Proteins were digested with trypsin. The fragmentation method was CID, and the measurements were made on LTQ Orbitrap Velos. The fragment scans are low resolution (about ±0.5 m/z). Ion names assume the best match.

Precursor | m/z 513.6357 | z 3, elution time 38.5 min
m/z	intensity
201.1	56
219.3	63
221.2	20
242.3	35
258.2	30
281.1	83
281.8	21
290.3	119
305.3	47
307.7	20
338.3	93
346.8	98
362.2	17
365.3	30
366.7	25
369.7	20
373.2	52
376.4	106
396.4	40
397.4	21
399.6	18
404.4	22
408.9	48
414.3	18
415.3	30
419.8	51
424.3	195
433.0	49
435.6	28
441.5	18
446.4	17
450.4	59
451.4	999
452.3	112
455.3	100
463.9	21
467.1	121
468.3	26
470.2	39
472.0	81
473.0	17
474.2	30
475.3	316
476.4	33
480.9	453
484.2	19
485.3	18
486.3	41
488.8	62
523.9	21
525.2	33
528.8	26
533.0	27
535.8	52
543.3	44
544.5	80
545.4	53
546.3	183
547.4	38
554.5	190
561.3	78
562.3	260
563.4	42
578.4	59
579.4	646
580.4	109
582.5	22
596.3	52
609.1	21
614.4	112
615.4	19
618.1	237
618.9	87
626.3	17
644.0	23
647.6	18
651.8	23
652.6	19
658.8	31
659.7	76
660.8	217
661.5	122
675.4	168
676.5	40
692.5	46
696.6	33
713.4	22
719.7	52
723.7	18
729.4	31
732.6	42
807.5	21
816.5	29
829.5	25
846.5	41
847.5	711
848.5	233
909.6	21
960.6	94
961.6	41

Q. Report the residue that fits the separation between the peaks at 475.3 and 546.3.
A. Delta = 71.0; match: alanine (A) (residue mass 71.0).

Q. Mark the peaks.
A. y1 (451.4), b6 (847.5), y2 (579.4), b7(2+) (480.9), b2 (475.3), y2-NH3 (562.3), b6 M+1 (848.5), b3 (546.3), b4 (675.4), y2(2+) (290.3), y1 M+1 (452.3), y2 M+1 (580.4), b1 (376.4), y3(2+) (346.8), b7 (960.6), b4(2+) (338.3), b7-H2O(2+) (472.0), y3 (692.5), y2-NH3 M+1 (563.4), b7 M+1 (961.6), b4 M+1 (676.5), b3 M+1 (547.4), b2 M+1 (476.4), y4(2+) (404.4), y4 (807.5)

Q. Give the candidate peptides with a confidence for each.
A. (+304.21)-AVAEGDLQK(+304.21) (99%)

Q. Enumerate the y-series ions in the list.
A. y1, y2, y3 and y4.